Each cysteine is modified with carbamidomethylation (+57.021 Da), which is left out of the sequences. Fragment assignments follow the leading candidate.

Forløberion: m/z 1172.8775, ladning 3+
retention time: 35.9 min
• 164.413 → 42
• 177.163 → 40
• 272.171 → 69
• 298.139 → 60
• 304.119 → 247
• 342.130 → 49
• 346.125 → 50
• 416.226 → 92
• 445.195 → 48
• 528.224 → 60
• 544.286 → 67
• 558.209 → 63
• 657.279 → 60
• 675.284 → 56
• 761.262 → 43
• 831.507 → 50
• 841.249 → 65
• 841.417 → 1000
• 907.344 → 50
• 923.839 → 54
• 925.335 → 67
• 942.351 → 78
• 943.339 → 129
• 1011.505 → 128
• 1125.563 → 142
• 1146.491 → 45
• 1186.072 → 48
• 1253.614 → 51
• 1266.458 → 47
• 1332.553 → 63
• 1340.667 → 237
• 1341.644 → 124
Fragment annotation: 272.171 y2, 416.226 y4, 544.286 y5, 841.417 y8, 1011.505 y10, 1125.563 y11, 1253.614 y12, 1340.667 y13, 1186.072 y22++, 445.195 b4, 675.284 b6, 1146.491 b10, 1332.553 b11, 298.139 b3-H2O, 528.224 b5-H2O, 657.279 b6-H2O, 346.125 internal SEE
Match: VSEETESQQQWDTSKGEQVSQNGLPAEQGSPR (90%)
Calculated monoisotopic mass: 3515.6037 Da | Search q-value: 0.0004 | Protein match: Spectrin beta chain (SPTBN1, A0A3Q1MXU7) | Protein positions: 2108-2139 | Taxon: Bos taurus

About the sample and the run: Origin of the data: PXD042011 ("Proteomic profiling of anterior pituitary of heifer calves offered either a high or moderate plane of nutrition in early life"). The sample under study is from Bos taurus. Recorded for this sample: material: anterior pituitary; treatment: high plane of nutrition; time: 21 weeks of age. Digestion was done with trypsin. Measured on Q Exactive HF (HCD).